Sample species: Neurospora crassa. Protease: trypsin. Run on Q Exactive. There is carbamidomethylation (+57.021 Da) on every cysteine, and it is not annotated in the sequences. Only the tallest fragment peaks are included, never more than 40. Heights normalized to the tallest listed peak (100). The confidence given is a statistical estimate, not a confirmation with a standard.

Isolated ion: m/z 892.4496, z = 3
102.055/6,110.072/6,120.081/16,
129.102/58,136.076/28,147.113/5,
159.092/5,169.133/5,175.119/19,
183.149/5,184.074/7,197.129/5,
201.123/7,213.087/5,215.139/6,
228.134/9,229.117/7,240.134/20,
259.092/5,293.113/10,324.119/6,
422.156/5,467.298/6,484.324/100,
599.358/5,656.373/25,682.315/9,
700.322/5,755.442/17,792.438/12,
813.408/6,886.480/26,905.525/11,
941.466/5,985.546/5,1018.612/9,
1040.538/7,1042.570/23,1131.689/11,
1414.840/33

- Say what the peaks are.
  175.119 y_1 +R, 484.324 y_4 +PVL, 599.358 y_5 +D, 656.373 y_6 +G, 755.442 y_7 +V, 886.480 y_8 +M, 985.546 y_9 +V, 1042.570 y_10 +G, 228.134 b_2 +IN, 700.322 b_7, 813.408 b_8 +I, 941.466 b_9 +Q, 1040.538 b_10 +V, 467.298 y_4-NH3, 682.315 b_7-H2O, 169.133 internal-PV-CO, 197.129 internal-PV, 213.087 internal-DP, 215.139 internal-TI, 259.092 internal-EE, 293.113 internal-YE, 422.156 internal-YEE, 102.055 E immonium, 136.076 Y immonium

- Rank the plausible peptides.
  #1 INGDQATIQVYEETAGVMVGDPVLR | very high, 99%

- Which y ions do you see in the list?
  y1, y4, y5, y6, y7, y8, y9 and y10.

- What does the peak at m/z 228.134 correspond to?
  m/z 228.134: b_2, the first 2 residues (IN), charge 1+.

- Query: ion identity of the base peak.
  m/z 484.324 is due to y_4, that is, the last 4 residues (PVLR), charge 1+.

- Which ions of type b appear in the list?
  b2, b7, b8, b9 and b10.